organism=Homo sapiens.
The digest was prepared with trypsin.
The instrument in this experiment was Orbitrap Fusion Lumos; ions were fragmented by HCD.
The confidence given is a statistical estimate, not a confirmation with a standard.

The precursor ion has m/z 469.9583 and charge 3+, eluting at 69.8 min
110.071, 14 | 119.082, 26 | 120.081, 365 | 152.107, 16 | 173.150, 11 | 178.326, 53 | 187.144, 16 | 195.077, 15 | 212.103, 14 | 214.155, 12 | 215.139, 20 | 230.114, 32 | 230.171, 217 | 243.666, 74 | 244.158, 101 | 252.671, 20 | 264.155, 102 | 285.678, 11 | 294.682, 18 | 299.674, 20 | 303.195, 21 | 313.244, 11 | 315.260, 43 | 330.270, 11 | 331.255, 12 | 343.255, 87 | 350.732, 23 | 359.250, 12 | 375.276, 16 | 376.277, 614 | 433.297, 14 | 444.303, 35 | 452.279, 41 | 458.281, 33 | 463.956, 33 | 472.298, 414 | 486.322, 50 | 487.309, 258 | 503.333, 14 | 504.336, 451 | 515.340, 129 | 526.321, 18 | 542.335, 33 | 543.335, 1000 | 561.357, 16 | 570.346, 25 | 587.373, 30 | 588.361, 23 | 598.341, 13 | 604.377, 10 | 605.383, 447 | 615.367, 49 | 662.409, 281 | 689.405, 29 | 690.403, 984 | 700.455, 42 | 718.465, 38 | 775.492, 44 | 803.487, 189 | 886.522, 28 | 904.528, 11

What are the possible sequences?
#1 (tmt)-LEAFLTQK(tmt) (confident)

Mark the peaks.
[(376.28, "y1"), (504.34, "y2"), (252.67, "y2++"), (605.38, "y3"), (303.20, "y3++"), (718.47, "y4"), (343.26, "b1"), (472.30, "b2"), (543.34, "b3"), (690.40, "b4"), (803.49, "b5"), (904.53, "b6"), (359.25, "y1-NH3"), (486.32, "y2-H2O"), (487.31, "y2-NH3"), (244.16, "y2-NH3++"), (587.37, "y3-H2O"), (588.36, "y3-NH3"), (294.68, "y3-NH3++"), (700.46, "y4-H2O"), (350.73, "y4-H2O++"), (886.52, "b6-H2O"), (315.26, "a1"), (444.30, "a2"), (515.34, "a3"), (662.41, "a4"), (775.49, "a5"), (463.96, "prec-H2O+++"), (187.14, "internal LT-CO"), (212.10, "internal TQ-H2O"), (215.14, "internal LT"), (230.11, "internal TQ"), (120.08, "imm. F"), (230.17, "intact tag")]

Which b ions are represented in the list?
b1, b2, b3, b4, b5 and b6.

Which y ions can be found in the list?
y1, y2, y3 and y4.